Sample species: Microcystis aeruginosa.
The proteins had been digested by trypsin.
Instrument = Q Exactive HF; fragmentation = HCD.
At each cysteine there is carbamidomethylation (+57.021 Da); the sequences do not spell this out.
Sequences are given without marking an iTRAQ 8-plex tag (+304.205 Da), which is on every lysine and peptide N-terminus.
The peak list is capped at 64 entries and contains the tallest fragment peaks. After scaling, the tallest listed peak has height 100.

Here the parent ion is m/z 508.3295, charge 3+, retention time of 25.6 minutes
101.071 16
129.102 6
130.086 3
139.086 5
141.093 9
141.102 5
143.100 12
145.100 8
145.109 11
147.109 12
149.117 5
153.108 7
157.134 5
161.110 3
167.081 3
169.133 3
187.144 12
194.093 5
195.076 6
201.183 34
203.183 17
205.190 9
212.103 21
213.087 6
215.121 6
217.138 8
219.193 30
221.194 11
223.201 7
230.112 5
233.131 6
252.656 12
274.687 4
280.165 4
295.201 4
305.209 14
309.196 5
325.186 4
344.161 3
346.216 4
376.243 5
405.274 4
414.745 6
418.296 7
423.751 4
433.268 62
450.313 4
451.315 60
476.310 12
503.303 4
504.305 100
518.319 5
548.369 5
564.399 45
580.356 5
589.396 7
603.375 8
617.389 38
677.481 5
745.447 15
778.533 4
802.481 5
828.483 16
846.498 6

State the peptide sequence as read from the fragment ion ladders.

Neutral mass 1521.967 Da (precursor m/z 508.3295, 3+).

y ladder as read from the C-terminus, with water plus a proton (19.018) as the base:
y1 451.315: +432.297 = K(+304.21)
y2 564.399: +113.084 = L/I
y3 677.481: +113.082 = L/I
y4 778.533: +101.052 = T
From the last y ion up to MH+: 744.44 = a gap (residues unknown)

From the N-terminus, the b series, with one proton (1.007) as its origin:
b1 433.268: +432.261 = Q with the terminal +304.21
b2 504.305: +71.037 = A
b3 617.389: +113.084 = L/I
b4 745.447: +128.058 = Q
b5 846.498: +101.051 = T
Beyond the last b ion, up to the whole peptide (MH+, less water): 658.47 = a gap (residues unknown)

Sequence matched: QAIQTILK (theoretical mass 1521.970 Da). The mass differences alone cannot distinguish L from I.

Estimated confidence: 99%
Fragment ions: immonium Q = 101.071 | internal-QT-H2O = 212.103 | internal-QT = 230.112 | tag ion = 305.209 | a1 = 405.274 | b1 = 433.268 | y1 = 451.315 | a2 = 476.310 | b2 = 504.305 | y2 = 564.399 | a3 = 589.396 | b3 = 617.389 | y3 = 677.481 | b4 = 745.447 | y4 = 778.533 | b5-H2O = 828.483 | b5 = 846.498